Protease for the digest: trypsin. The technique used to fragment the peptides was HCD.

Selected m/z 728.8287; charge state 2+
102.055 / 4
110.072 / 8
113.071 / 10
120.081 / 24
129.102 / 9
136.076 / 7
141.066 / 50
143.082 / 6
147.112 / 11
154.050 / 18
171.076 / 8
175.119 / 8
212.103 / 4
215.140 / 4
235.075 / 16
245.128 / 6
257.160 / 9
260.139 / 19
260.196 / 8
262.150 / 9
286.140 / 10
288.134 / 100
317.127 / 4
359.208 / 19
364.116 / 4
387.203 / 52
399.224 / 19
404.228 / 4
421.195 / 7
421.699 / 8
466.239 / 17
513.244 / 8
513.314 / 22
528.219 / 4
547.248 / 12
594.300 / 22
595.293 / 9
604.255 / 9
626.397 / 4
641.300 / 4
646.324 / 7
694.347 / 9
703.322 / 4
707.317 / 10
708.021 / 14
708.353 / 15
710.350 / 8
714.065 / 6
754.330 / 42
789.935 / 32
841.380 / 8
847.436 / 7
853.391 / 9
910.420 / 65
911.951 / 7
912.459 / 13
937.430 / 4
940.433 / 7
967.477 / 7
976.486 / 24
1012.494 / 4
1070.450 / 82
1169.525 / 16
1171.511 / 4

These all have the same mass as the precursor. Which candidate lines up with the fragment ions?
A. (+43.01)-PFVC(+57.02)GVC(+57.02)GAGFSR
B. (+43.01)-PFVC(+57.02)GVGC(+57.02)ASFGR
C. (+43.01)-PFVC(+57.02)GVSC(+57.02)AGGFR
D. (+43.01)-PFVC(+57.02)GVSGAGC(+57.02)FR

Answer A: (+43.01)-PFVC(+57.02)GVC(+57.02)GAGFSR. The counts of b and y ions that match are 14 for A, 12 for B, 11 for C and 11 for D.

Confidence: secure
Peak labels:
175.119	y(1)
262.150	y(2)
466.239	y(4)
594.300	y(6)
754.330	y(7)
853.391	y(8)
910.420	y(9)
1070.450	y(10)
1169.525	y(11)
141.066	b(1)
288.134	b(2)
387.203	b(3)
604.255	b(5)
703.322	b(6)
245.128	y(2)-NH3
113.071	a(1)
260.139	a(2)
359.208	a(3)
317.127	internal VC(+57.02)G
120.081	imm(F)